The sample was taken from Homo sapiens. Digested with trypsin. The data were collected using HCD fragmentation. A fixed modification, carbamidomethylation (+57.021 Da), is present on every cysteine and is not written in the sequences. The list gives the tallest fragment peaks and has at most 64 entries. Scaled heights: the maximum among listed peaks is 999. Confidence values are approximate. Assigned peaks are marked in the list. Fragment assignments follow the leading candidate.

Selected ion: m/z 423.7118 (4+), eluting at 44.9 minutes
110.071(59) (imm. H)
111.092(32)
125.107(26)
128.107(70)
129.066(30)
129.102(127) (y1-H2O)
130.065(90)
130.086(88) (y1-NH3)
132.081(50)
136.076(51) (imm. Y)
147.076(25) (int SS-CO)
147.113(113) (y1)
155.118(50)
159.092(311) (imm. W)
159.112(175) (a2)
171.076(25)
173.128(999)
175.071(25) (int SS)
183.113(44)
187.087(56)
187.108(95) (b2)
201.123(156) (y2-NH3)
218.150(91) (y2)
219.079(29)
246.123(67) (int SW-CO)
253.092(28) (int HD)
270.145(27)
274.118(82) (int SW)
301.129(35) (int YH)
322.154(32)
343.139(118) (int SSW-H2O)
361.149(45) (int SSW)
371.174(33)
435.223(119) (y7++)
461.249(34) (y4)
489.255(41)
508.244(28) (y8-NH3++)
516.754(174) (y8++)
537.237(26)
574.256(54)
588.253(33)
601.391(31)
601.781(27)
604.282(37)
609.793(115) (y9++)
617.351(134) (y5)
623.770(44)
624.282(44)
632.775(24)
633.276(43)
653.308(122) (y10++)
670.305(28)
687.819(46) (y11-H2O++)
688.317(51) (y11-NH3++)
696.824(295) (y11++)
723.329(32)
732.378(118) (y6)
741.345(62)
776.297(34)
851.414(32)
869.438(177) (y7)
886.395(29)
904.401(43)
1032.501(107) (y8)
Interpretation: VSLSSWYHDRGWAK (confidence 0.99)
PTMs: none
Chemical formula: C78H110N22O21
Calculated monoisotopic mass: 1690.8216 Da
Precursor error: -2.1 ppm
Intensity explained: 59%
Source protein: Tumor necrosis factor ligand superfamily member 11 (TNFSF11, O14788)
Position in protein: 182-195
Species: Homo sapiens
Stretches of unproven order: V1-S2, G11-W12